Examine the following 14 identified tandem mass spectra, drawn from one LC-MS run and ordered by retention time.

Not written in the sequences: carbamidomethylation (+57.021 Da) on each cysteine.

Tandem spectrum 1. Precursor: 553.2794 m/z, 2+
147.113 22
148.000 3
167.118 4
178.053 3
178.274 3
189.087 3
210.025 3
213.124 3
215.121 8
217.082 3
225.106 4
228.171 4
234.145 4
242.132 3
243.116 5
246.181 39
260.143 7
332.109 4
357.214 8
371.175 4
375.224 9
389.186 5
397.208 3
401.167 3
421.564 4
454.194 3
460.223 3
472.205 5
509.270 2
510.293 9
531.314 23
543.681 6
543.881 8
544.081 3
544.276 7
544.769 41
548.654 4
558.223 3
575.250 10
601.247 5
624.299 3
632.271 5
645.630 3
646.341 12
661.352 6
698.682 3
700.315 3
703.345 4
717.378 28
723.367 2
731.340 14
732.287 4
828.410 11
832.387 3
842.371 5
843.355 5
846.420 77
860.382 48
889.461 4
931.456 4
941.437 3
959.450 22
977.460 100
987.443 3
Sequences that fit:
1. KMEADGVEVK | 99%
Mass error: -3.9 ppm
Precursor neutral mass: 1104.544 Da
Peak annotations:
* 147.113 = y1+
* 246.181 = y2+
* 375.224 = y3+
* 531.314 = y5+
* 646.341 = y6+
* 717.378 = y7+
* 846.420 = y8+
* 977.460 = y9+
* 260.143 = b2+
* 389.186 = b3+
* 460.223 = b4+
* 575.250 = b5+
* 632.271 = b6+
* 731.340 = b7+
* 860.382 = b8+
* 959.450 = b9+
* 228.171 = y2-H2O+
* 357.214 = y3-H2O+
* 828.410 = y8-H2O+
* 242.132 = b2-H2O+
* 243.116 = b2-NH3+
* 371.175 = b3-H2O+
* 558.223 = b5-NH3+
* 842.371 = b8-H2O+
* 843.355 = b8-NH3+
* 941.437 = b9-H2O+
* 703.345 = a7+
* 832.387 = a8+
* 931.456 = a9+
* 544.276 = parent-H2O++
* 544.769 = parent-NH3++
* 401.167 = int. DGVE

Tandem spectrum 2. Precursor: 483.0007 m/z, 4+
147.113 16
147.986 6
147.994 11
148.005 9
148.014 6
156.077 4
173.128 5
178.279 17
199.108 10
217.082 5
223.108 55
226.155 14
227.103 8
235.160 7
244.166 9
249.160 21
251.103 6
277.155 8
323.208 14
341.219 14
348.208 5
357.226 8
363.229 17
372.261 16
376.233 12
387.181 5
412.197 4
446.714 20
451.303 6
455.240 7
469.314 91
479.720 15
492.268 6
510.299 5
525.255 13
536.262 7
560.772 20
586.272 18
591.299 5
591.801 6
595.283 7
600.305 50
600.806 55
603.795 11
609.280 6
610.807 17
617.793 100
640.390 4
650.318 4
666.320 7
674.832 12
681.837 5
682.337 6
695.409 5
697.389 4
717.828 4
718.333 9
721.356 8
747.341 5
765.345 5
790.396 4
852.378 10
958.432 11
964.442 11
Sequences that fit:
1. YLYGRHMQANPEPPKK | 99%
Mass error: +0.5 ppm
Precursor neutral mass: 1927.974 Da
Peak annotations:
* 147.113 = y1+
* 372.261 = y3+
* 469.314 = y4+
* 235.160 = y4++
* 695.409 = y6+
* 348.208 = y6++
* 277.155 = b2+
* 790.396 = b6+
* 525.255 = b8++
* 560.772 = b9++
* 617.793 = b10++
* 412.197 = b10+++
* 666.320 = b11++
* 451.303 = y4-H2O+
* 609.280 = b10-NH3++
* 249.160 = a2+
* 323.208 = int. PPK

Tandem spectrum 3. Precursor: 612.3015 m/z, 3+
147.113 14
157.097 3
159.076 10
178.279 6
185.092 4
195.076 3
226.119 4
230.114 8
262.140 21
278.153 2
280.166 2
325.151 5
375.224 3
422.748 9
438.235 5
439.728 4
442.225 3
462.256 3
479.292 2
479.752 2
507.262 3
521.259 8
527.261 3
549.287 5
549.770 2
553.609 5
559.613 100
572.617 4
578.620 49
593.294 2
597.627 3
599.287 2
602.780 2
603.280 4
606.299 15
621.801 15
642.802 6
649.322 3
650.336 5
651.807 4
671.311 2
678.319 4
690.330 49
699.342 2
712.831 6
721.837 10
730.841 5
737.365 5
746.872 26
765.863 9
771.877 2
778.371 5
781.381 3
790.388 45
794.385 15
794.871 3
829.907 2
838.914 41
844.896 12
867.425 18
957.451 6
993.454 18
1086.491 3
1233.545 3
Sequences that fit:
1. TGPSLHREYGSTSSIDK | 99%
Mass error: -1.7 ppm
Precursor neutral mass: 1833.883 Da
Peak annotations:
* 147.113 = y1+
* 262.140 = y2+
* 375.224 = y3+
* 462.256 = y4+
* 549.287 = y5+
* 650.336 = y6+
* 737.365 = y7+
* 794.385 = y8+
* 957.451 = y9+
* 1086.491 = y10+
* 621.801 = y11++
* 690.330 = y12++
* 746.872 = y13++
* 790.388 = y14++
* 527.261 = y14+++
* 838.914 = y15++
* 559.613 = y15+++
* 867.425 = y16++
* 578.620 = y16+++
* 159.076 = b2+
* 439.728 = b8++
* 521.259 = b9++
* 549.770 = b10++
* 730.841 = b14++
* 844.896 = b16++
* 781.381 = y14-H2O++
* 829.907 = y15-H2O++
* 325.151 = b4-H2O+
* 438.235 = b5-H2O+
* 678.319 = b13-H2O++
* 721.837 = b14-H2O++
* 778.371 = b15-H2O++
* 606.299 = parent-H2O+++
* 157.097 = int. PS-CO
* 185.092 = int. PS

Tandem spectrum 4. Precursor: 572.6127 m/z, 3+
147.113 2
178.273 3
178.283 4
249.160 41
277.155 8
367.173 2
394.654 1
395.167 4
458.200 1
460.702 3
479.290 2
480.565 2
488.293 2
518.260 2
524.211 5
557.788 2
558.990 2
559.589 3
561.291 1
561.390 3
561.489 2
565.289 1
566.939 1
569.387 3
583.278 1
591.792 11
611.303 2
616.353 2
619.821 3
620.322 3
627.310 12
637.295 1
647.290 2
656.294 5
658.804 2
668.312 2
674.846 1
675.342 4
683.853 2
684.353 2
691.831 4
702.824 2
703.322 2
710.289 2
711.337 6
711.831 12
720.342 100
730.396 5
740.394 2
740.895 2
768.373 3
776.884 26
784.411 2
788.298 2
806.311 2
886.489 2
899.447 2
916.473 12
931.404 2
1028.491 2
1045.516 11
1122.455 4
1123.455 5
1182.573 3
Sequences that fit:
1. YLGEAHEWNQNRAK | 99%
Mass error: -0.8 ppm
Precursor neutral mass: 1714.816 Da
Peak annotations:
* 147.113 = y1+
* 488.293 = y4+
* 616.353 = y5+
* 730.396 = y6+
* 916.473 = y7+
* 1045.516 = y8+
* 1182.573 = y9+
* 591.792 = y9++
* 627.310 = y10++
* 691.831 = y11++
* 720.342 = y12++
* 480.565 = y12+++
* 776.884 = y13++
* 518.260 = y13+++
* 277.155 = b2+
* 899.447 = y7-NH3+
* 1028.491 = y8-NH3+
* 583.278 = y9-NH3++
* 711.337 = y12-H2O++
* 711.831 = y12-NH3++
* 768.373 = y13-NH3++
* 249.160 = a2+
* 566.939 = parent-NH3+++
* 395.167 = int. GEAH

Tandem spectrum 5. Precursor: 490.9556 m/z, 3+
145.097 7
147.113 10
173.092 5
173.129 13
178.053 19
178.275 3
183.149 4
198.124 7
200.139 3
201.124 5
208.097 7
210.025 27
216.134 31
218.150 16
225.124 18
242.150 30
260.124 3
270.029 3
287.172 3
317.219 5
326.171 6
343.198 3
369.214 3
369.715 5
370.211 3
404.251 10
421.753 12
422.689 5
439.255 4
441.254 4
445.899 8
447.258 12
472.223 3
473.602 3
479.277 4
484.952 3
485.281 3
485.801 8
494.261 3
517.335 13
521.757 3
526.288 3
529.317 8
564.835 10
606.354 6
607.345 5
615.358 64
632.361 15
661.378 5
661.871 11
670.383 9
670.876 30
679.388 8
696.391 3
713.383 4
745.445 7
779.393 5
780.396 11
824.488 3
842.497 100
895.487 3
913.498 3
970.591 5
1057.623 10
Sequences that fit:
1. LQTASKPIDLSVAK | 99%
Mass error: -0.3 ppm
Precursor neutral mass: 1469.845 Da
Peak annotations:
* 147.113 = y1+
* 218.150 = y2+
* 317.219 = y3+
* 404.251 = y4+
* 517.335 = y5+
* 632.361 = y6+
* 745.445 = y7+
* 842.497 = y8+
* 421.753 = y8++
* 970.591 = y9+
* 485.801 = y9++
* 1057.623 = y10+
* 529.317 = y10++
* 564.835 = y11++
* 615.358 = y12++
* 679.388 = y13++
* 242.150 = b2+
* 343.198 = b3+
* 200.139 = y2-H2O+
* 201.124 = y2-NH3+
* 824.488 = y8-H2O+
* 606.354 = y12-H2O++
* 670.383 = y13-H2O++
* 670.876 = y13-NH3++
* 225.124 = b2-NH3+
* 326.171 = b3-NH3+
* 484.952 = parent-H2O+++
* 485.281 = parent-NH3+++
* 145.097 = int. TA-CO
* 173.092 = int. TA
* 198.124 = int. SK-H2O
* 216.134 = int. SK
* 260.124 = int. TAS
* 287.172 = int. ASK
* 439.255 = int. PIDL
* 526.288 = int. PIDLS

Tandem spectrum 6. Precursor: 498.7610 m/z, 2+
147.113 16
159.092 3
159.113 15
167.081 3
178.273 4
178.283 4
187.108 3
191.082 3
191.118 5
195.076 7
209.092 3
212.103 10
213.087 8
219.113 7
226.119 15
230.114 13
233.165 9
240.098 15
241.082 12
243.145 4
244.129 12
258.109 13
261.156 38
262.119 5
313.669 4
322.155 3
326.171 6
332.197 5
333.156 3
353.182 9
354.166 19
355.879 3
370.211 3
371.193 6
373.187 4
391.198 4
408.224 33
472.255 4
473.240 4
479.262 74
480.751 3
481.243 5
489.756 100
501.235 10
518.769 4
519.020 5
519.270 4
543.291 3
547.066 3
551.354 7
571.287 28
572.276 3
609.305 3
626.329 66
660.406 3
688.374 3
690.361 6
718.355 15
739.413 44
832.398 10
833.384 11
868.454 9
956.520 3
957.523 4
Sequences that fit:
1. QELFAFNK | 99%
Mass error: -0.2 ppm
Precursor neutral mass: 995.507 Da
Peak annotations:
* 147.113 = y1+
* 261.156 = y2+
* 408.224 = y3+
* 479.262 = y4+
* 626.329 = y5+
* 313.669 = y5++
* 739.413 = y6+
* 370.211 = y6++
* 868.454 = y7+
* 258.109 = b2+
* 371.193 = b3+
* 243.145 = y2-H2O+
* 244.129 = y2-NH3+
* 391.198 = y3-NH3+
* 609.305 = y5-NH3+
* 240.098 = b2-H2O+
* 241.082 = b2-NH3+
* 353.182 = b3-H2O+
* 354.166 = b3-NH3+
* 501.235 = b4-NH3+
* 571.287 = b5-H2O+
* 572.276 = b5-NH3+
* 718.355 = b6-H2O+
* 832.398 = b7-H2O+
* 833.384 = b7-NH3+
* 230.114 = a2+
* 489.756 = parent-H2O++
* 191.118 = int. FA-CO
* 219.113 = int. FA
* 262.119 = int. FN
* 332.197 = int. LFA
* 333.156 = int. AFN

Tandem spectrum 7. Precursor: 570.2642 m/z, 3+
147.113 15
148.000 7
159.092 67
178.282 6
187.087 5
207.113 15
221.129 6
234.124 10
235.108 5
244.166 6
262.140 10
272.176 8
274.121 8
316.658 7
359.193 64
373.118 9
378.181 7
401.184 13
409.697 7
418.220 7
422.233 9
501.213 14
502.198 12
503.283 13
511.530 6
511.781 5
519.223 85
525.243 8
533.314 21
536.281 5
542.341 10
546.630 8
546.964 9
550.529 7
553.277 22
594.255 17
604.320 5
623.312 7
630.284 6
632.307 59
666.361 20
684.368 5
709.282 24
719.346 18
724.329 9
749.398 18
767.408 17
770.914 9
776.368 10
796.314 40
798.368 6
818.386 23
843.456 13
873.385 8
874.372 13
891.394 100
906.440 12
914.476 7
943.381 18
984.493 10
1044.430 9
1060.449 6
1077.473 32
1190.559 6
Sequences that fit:
1. NFRVSDGDWICPDK | 99%
Mass error: +1.9 ppm
Precursor neutral mass: 1707.771 Da
Peak annotations:
* 147.113 = y1+
* 262.140 = y2+
* 359.193 = y3+
* 519.223 = y4+
* 632.307 = y5+
* 316.658 = y5++
* 818.386 = y6+
* 409.697 = y6++
* 418.220 = b3+
* 604.320 = b5+
* 719.346 = b6+
* 776.368 = b7+
* 891.394 = b8+
* 1077.473 = b9+
* 1190.559 = b10+
* 724.329 = b12++
* 501.213 = y4-H2O+
* 502.198 = y4-NH3+
* 401.184 = y6-NH3++
* 873.385 = b8-H2O+
* 874.372 = b8-NH3+
* 1060.449 = b9-NH3+
* 234.124 = a2+
* 274.121 = int. IC
* 373.118 = int. CPD
* 159.092 = imm(W)

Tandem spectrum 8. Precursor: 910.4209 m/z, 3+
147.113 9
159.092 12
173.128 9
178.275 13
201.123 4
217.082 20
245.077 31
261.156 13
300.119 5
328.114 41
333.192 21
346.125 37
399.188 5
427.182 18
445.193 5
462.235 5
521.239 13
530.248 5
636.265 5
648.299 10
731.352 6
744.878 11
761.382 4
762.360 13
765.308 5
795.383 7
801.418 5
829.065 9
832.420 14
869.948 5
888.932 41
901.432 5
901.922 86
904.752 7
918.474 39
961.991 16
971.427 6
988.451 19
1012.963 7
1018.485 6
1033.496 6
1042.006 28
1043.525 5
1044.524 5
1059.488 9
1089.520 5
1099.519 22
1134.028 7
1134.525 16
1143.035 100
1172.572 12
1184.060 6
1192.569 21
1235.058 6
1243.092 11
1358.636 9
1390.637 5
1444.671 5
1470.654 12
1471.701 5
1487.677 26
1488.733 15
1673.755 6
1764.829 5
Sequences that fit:
1. DETVSDCSPHIANIGRLVEDMENK | 99%
Mass error: -0.9 ppm
Precursor neutral mass: 2728.241 Da
Peak annotations:
* 147.113 = y1+
* 261.156 = y2+
* 521.239 = y4+
* 636.265 = y5+
* 765.308 = y6+
* 744.878 = y13++
* 801.418 = y14++
* 869.948 = y15++
* 918.474 = y16++
* 961.991 = y17++
* 1042.006 = y18++
* 1099.519 = y19++
* 1143.035 = y20++
* 1192.569 = y21++
* 795.383 = y21+++
* 1243.092 = y22++
* 829.065 = y22+++
* 245.077 = b2+
* 346.125 = b3+
* 445.193 = b4+
* 1235.058 = b22++
* 1172.572 = y10-H2O+
* 1033.496 = y18-NH3++
* 1134.028 = y20-H2O++
* 1134.525 = y20-NH3++
* 1184.060 = y21-NH3++
* 328.114 = b3-H2O+
* 427.182 = b4-H2O+
* 217.082 = a2+
* 904.752 = parent-NH3+++
* 173.128 = int. TV-CO
* 201.123 = int. TV

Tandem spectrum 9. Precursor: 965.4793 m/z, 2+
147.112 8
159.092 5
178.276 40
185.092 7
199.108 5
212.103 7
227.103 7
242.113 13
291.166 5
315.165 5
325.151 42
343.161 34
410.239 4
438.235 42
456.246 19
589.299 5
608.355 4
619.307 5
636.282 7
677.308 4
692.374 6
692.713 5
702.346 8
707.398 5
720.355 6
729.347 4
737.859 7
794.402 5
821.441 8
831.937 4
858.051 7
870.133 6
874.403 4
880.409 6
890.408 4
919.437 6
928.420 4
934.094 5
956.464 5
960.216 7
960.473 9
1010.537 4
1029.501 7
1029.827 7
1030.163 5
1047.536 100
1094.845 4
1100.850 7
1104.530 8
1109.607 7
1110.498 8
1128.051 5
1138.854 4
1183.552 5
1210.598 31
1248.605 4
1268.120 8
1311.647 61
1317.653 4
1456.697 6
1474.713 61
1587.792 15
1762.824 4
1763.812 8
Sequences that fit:
1. (+42.01)-AAGTLYTYPENWRAFK | 99%
Mass error: +1.0 ppm
Precursor neutral mass: 1928.944 Da
Peak annotations:
* 147.112 = y1+
* 707.398 = y5+
* 821.441 = y6+
* 1047.536 = y8+
* 1210.598 = y9+
* 1311.647 = y10+
* 1474.713 = y11+
* 737.859 = y11++
* 1587.792 = y12+
* 794.402 = y12++
* 185.092 = b2+
* 242.113 = b3+
* 343.161 = b4+
* 456.246 = b5+
* 619.307 = b6+
* 720.355 = b7+
* 1456.697 = y11-H2O+
* 729.347 = y11-NH3++
* 325.151 = b4-H2O+
* 438.235 = b5-H2O+
* 702.346 = b7-H2O+
* 315.165 = a4+
* 956.464 = parent-H2O++
* 199.108 = int. PE-CO
* 227.103 = int. PE
* 159.092 = imm(W)

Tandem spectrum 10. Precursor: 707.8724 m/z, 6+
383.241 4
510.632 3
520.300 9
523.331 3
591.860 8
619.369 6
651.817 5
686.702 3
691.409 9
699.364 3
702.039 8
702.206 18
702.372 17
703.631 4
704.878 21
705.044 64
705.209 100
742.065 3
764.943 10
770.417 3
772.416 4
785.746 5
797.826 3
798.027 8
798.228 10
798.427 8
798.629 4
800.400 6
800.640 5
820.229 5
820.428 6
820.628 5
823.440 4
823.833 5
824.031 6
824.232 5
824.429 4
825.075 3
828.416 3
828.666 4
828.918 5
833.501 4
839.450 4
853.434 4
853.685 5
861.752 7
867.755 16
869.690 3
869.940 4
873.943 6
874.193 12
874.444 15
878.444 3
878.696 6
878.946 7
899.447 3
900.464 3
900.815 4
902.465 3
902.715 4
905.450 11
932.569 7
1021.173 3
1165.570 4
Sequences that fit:
1. EQEFRSIFQHIQSAQSQRSPSELFAQHIVTIVHHVK | 90%
Mass error: +0.6 ppm
Precursor neutral mass: 4241.191 Da
Peak annotations:
* 383.241 = y3+
* 520.300 = y4+
* 619.369 = y5+
* 833.501 = y7+
* 932.569 = y8+
* 523.331 = y9++
* 591.860 = y10++
* 691.409 = y12++
* 764.943 = y13++
* 1165.570 = b9+
* 651.817 = b10++
* 867.755 = b22+++
* 905.450 = b23+++
* 704.878 = parent-H2O^6
* 705.044 = parent-H2O^6 13C
* 705.209 = parent-H2O^6 13C2

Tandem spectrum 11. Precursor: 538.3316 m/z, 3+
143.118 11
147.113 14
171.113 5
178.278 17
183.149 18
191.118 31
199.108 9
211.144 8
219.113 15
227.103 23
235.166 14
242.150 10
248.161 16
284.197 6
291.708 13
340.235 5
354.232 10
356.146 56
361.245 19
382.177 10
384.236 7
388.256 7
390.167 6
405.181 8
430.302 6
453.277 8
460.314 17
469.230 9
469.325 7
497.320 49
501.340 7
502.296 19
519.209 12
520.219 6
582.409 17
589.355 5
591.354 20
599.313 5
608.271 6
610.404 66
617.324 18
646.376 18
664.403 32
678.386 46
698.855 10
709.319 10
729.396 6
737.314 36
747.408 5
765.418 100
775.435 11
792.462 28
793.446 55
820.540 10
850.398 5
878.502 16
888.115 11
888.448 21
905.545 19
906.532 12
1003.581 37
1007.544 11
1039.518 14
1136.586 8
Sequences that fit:
1. VRQLIPIFTDVALK | 99%
Mass error: +1.1 ppm
Precursor neutral mass: 1611.973 Da
Peak annotations:
* 147.113 = y1+
* 430.302 = y4+
* 646.376 = y6+
* 793.446 = y7+
* 906.532 = y8+
* 1003.581 = y9+
* 502.296 = y9++
* 453.277 = y12+++
* 384.236 = b3+
* 497.320 = b4+
* 610.404 = b5+
* 354.232 = b6++
* 820.540 = b7+
* 775.435 = y7-H2O+
* 469.325 = a4+
* 582.409 = a5+
* 284.197 = int. VAL

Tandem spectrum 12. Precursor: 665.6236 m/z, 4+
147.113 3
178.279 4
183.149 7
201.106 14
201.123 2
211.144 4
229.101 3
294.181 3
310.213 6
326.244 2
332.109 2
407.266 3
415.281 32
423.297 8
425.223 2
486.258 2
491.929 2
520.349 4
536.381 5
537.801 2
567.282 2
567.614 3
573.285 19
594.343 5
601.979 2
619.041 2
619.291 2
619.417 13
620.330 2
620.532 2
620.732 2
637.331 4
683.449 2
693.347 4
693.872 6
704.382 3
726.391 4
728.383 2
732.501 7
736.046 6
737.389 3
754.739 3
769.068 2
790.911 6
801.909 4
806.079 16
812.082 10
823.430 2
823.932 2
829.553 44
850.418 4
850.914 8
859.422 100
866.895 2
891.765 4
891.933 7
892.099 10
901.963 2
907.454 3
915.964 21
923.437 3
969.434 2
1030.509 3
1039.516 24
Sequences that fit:
1. QGRFYLRHNTLSEDIPIVIIFK | 99%
Mass error: +0.3 ppm
Precursor neutral mass: 2658.465 Da
Peak annotations:
* 147.113 = y1+
* 294.181 = y2+
* 407.266 = y3+
* 520.349 = y4+
* 619.417 = y5+
* 310.213 = y5++
* 732.501 = y6+
* 829.553 = y7+
* 415.281 = y7++
* 637.331 = b10++
* 425.223 = b10+++
* 693.872 = b11++
* 737.389 = b12++
* 491.929 = b12+++
* 801.909 = b13++
* 859.422 = b14++
* 573.285 = b14+++
* 915.964 = b15++
* 728.383 = b12-H2O++
* 850.418 = b14-H2O++
* 850.914 = b14-NH3++
* 907.454 = b15-NH3++
* 183.149 = int. IP-CO
* 201.123 = int. LS
* 211.144 = int. IP
* 326.244 = int. IVI
* 332.109 = int. SED
* 423.297 = int. IPIV
* 536.381 = int. PIVII
* 683.449 = int. PIVIIF

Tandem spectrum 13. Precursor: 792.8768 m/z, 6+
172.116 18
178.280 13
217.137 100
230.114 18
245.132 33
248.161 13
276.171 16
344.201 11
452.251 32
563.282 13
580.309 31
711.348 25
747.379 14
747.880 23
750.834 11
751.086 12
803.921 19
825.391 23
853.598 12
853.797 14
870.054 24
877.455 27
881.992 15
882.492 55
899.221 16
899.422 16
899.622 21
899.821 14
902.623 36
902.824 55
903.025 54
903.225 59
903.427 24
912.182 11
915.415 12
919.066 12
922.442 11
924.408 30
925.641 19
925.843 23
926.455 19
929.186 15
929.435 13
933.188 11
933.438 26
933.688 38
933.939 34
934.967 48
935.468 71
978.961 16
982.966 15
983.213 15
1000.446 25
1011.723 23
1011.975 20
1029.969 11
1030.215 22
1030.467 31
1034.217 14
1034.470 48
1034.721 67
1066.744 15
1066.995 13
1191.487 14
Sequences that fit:
1. MIVFKPYQASQHDMCRFHSEDYIDFLQRVSPTNMQGFTK | 90%
Mass error: -0.2 ppm
Precursor neutral mass: 4751.217 Da
Peak annotations:
* 248.161 = y2+
* 452.251 = y4+
* 580.309 = y5+
* 711.348 = y6+
* 825.391 = y7+
* 747.379 = y13++
* 803.921 = y14++
* 877.455 = y15++
* 934.967 = y16++
* 245.132 = b2+
* 344.201 = b3+
* 870.054 = b21+++
* 924.408 = b22+++
* 1000.446 = b24+++
* 563.282 = y5-NH3+
* 217.137 = a2+
* 747.880 = y13++ 13C
* 935.468 = y16++ 13C

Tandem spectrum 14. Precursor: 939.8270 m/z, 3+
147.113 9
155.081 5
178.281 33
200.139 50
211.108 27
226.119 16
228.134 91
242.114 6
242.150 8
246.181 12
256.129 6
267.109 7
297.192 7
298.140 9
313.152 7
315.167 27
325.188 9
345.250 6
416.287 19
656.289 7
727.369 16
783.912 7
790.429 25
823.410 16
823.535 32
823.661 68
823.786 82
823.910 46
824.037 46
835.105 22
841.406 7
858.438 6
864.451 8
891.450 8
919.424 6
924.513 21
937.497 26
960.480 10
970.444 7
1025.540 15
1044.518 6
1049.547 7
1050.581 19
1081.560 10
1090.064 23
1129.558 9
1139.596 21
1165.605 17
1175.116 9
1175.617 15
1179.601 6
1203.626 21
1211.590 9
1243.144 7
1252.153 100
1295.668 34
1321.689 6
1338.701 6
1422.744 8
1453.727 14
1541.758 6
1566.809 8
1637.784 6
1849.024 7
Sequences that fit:
1. NLSPGAVESDVRGITGVDLFGTTDAVVK | 99%
Mass error: +1.3 ppm
Precursor neutral mass: 2816.459 Da
Peak annotations:
* 147.113 = y1+
* 246.181 = y2+
* 345.250 = y3+
* 416.287 = y4+
* 790.429 = y8+
* 937.497 = y9+
* 1050.581 = y10+
* 1165.605 = y11+
* 1321.689 = y13+
* 1422.744 = y14+
* 924.513 = y18++
* 1025.540 = y20++
* 1090.064 = y21++
* 1139.596 = y22++
* 1175.116 = y23++
* 1203.626 = y24++
* 1252.153 = y25++
* 835.105 = y25+++
* 1295.668 = y26++
* 228.134 = b2+
* 315.167 = b3+
* 970.444 = b10+
* 1081.560 = y21-NH3++
* 1243.144 = y25-H2O++
* 211.108 = b2-NH3+
* 298.140 = b3-NH3+
* 200.139 = a2+
* 155.081 = int. PG
* 226.119 = int. PGA
* 242.114 = int. SPG
* 313.152 = int. SPGA
* 325.188 = int. PGAV
* 1175.617 = y23++ 13C

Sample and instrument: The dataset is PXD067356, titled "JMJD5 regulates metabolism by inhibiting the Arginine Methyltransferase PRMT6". Organisms in this study: Homo sapiens and Mus musculus. Protease for the digest: trypsin. Fragment spectra were generated by HCD and measured on Orbitrap Fusion Lumos.